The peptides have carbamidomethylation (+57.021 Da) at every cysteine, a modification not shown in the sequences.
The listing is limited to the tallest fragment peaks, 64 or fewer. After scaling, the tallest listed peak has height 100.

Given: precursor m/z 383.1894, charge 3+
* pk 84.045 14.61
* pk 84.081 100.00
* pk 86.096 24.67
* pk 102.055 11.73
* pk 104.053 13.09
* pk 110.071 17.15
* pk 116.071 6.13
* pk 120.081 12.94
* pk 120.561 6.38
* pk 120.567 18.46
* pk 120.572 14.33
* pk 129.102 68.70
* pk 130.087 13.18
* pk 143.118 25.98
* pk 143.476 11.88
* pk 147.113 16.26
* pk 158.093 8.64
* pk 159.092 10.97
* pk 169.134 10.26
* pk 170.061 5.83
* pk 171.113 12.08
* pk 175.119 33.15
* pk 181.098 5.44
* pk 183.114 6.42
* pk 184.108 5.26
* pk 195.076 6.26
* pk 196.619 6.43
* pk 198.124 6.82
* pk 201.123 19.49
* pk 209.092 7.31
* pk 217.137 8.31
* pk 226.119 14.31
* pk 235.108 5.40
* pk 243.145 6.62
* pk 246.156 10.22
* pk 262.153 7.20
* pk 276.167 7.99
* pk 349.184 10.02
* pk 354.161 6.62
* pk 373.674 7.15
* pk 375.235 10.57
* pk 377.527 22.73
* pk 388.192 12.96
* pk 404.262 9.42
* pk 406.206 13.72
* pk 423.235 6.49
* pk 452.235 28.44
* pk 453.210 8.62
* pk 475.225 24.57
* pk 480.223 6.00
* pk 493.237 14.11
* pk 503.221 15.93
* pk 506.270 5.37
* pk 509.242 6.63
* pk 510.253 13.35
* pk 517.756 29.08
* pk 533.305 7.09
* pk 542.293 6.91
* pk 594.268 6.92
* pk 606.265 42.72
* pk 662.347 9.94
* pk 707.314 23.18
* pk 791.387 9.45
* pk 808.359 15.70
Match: KNPTTMS[Dehydrated]GSSR [more likely than not]; KNPTT[Dehydrated]MSGSSR [less likely]
Assigned peaks under the best match: 175.119 = y1; 262.153 = y2; 349.184 = y3; 406.206 = y4; 475.225 = y5; 606.265 = y6; 707.314 = y7; 354.161 = y7++; 808.359 = y8; 453.210 = y9++; 243.145 = b2; 542.293 = b5; 158.093 = y1-NH3; 388.192 = y4-H2O; 226.119 = b2-NH3; 423.235 = b4-H2O; 84.081 = imm(K-NH3); 104.053 = imm(M)

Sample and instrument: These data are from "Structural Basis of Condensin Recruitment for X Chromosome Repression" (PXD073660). Sample origin: Caenorhabditis elegans. Conditions of this sample: treatment: BS3 cross-linking; dose: 0.5 mM BS3; extract: in-gel trypsin digest of cross-linked bands. Cleaved with trypsin. Source instrument: Orbitrap Ascend.